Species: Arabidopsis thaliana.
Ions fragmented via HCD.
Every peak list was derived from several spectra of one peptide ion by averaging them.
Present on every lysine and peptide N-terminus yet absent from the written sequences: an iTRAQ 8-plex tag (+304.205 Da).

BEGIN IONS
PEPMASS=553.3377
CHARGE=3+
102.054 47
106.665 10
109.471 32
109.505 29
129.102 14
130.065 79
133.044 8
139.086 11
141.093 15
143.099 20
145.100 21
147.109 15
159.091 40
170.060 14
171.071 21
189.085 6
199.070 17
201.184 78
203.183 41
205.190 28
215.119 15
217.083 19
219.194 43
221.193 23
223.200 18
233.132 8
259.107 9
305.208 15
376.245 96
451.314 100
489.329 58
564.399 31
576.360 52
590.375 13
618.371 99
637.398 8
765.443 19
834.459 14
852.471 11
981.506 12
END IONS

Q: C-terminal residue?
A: K = lysine.

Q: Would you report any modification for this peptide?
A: No.

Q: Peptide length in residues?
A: Length: 9 residues.

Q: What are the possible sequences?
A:
- ALEFSELLK (confidence 99%)

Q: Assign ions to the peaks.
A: 451.314 -> y1 | 564.399 -> y2 | 376.245 -> b1 | 489.329 -> b2 | 618.371 -> b3 | 765.443 -> b4 | 852.471 -> b5 | 981.506 -> b6 | 834.459 -> b5-H2O | 590.375 -> a3 | 102.054 -> imm E | 305.208 -> whole tag

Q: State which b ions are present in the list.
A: b1, b2, b3, b4, b5 and b6.

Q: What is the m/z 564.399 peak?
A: The peak at m/z 564.399 is the ion y2, which here means the last 2 residues (LK), charge 1+.

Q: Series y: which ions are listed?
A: y1 and y2.